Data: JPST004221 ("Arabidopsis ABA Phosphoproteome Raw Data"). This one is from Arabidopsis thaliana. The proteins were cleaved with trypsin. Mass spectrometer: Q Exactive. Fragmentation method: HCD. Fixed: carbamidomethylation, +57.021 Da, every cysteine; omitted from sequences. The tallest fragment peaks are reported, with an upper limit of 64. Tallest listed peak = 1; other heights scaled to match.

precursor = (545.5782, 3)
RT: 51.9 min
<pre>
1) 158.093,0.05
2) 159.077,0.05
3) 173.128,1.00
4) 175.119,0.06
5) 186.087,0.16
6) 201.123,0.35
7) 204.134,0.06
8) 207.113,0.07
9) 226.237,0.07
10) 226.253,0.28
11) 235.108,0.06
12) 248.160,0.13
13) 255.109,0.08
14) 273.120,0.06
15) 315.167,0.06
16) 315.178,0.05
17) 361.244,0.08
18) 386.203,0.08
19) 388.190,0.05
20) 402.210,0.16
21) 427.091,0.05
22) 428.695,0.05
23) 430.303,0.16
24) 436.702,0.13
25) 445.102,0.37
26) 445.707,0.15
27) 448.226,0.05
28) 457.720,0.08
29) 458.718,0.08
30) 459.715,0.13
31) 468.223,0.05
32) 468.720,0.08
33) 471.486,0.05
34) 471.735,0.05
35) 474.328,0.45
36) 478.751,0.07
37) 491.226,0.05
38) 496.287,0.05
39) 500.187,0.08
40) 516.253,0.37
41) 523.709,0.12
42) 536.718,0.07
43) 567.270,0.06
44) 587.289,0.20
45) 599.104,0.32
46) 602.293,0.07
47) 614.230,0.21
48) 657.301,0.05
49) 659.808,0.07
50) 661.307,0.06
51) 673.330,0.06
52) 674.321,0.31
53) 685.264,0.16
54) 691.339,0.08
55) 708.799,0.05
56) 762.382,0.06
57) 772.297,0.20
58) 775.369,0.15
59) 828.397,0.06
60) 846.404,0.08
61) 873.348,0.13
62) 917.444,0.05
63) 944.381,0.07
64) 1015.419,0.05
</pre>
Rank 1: SLNASFAATSANSAS(ph)R
Reliability: 70%
Close rivals: SLNASFAATSANS(ph)ASR - 30%
The peaks do not settle the modification site.
Matched peaks (first sequence):
| m/z | ion |
|---|---|
| 158.093 | y1-NH3+ |
| 159.077 | int(AS) |
| 173.128 | a2+ |
| 175.119 | y1+ |
| 186.087 | int(NA) |
| 201.123 | b2+ |
| 207.113 | int(SF-CO) |
| 235.108 | int(SF) |
| 255.109 | int(NAS-H2O) |
| 273.120 | int(NAS) |
| 315.167 | b3+ |
| 315.178 | y3-H3PO4+ |
| 386.203 | b4+ |
| 388.190 | y8-H3PO4++ |
| 402.210 | y4-H3PO4+ |
| 500.187 | y4+ |
| 516.253 | y5-H3PO4+ |
| 587.289 | y6-H3PO4+ |
| 602.293 | b6-H2O+ |
| 614.230 | y5+ |
| 673.330 | b7-H2O+ |
| 674.321 | b7-NH3+ |
| 685.264 | y6+ |
| 691.339 | b7+ |
| 708.799 | y14-H2O++ |
| 762.382 | b8+ |
| 772.297 | y7+ |
| 775.369 | y8-H3PO4+ |
| 846.404 | b9-NH3+ |
| 873.348 | y8+ |
| 917.444 | y10-H3PO4+ |
| 944.381 | y9+ |
| 1015.419 | y10+ |